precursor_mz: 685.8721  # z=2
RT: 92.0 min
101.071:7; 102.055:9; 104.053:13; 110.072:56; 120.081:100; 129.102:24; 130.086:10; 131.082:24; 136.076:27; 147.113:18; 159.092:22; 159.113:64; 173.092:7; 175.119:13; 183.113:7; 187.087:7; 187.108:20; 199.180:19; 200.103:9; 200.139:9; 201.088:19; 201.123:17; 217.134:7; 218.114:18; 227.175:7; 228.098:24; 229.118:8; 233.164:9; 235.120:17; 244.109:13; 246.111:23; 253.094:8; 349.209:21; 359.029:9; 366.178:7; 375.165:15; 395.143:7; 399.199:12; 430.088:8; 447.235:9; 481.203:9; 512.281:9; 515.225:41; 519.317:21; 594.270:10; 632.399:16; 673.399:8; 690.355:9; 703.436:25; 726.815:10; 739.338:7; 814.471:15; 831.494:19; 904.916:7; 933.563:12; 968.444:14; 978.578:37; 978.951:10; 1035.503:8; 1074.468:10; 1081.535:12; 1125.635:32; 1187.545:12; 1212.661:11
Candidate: (+57.02)-TSFFQALGITTK
ID confidence: 0.75
Runners-up: none of these 0.25
Assigned peaks: 147.113 = y1, 349.209 = y3, 519.317 = y5, 632.399 = y6, 703.436 = y7, 831.494 = y8, 978.578 = y9, 1125.635 = y10, 1212.661 = y11, 246.111 = b2, 739.338 = b6, 129.102 = y1-H2O, 130.086 = y1-NH3, 814.471 = y8-NH3, 228.098 = b2-H2O, 375.165 = b3-H2O, 131.082 = a1, 218.114 = a2, 200.103 = internal-QA, 101.071 = Q immonium, 120.081 = F immonium

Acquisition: Taxonomy: Homo sapiens. The digestion used trypsin. Which instrument and fragmentation? Q Exactive HF and HCD.